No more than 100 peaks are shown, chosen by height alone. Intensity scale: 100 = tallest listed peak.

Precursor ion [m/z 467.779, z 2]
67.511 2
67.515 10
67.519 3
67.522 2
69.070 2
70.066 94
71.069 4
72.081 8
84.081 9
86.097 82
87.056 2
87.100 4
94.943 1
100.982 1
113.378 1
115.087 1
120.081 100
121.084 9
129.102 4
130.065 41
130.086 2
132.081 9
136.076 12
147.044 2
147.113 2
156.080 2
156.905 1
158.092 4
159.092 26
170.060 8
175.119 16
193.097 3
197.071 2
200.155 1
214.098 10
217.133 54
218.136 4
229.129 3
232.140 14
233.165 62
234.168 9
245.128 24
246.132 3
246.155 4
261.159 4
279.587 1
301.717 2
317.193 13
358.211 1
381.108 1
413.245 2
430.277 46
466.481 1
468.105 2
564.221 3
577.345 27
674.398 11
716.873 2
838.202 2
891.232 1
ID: FIPFIAAR (confident, 99%)
Elemental formula: C47H71N11O9; Theoretical neutral mass: 933.5436 Da; Matched intensity: 74%; Bond coverage: 6 of 7; From protein: Ribosomal RNA small subunit methyltransferase E (rsmE, A0A0B6AHT0); Protein positions: 105-112; Organism: Priestia megaterium; Residues whose order the peaks leave open: F1-I2
Fragment ions: 70.066 -> P immonium; 71.069 -> P immonium 13C; 86.097 -> L/I immonium; 87.100 -> L/I immonium 13C; 120.081 -> F immonium; 121.084 -> F immonium 13C; 158.092 -> y(1)-17; 175.119 -> y(1); 217.133 -> internal-PF-28; 218.136 -> internal-PF-28 13C; 229.129 -> y(2)-17; 233.165 -> a(2); 234.168 -> a(2) 13C; 245.128 -> internal-PF; 246.132 -> internal-PF 13C; 246.155 -> y(2); 261.159 -> b(2); 317.193 -> y(3); 358.211 -> b(3); 430.277 -> y(4); 577.345 -> y(5); 674.398 -> y(6)

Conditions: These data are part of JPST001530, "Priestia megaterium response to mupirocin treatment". The sample was prepared from Priestia megaterium NBRC 15308 = ATCC 14581. The sample: strain: NBRC 15308 (ATCC 14581). The digesting enzyme was trypsin. The peptides were measured on Q Exactive.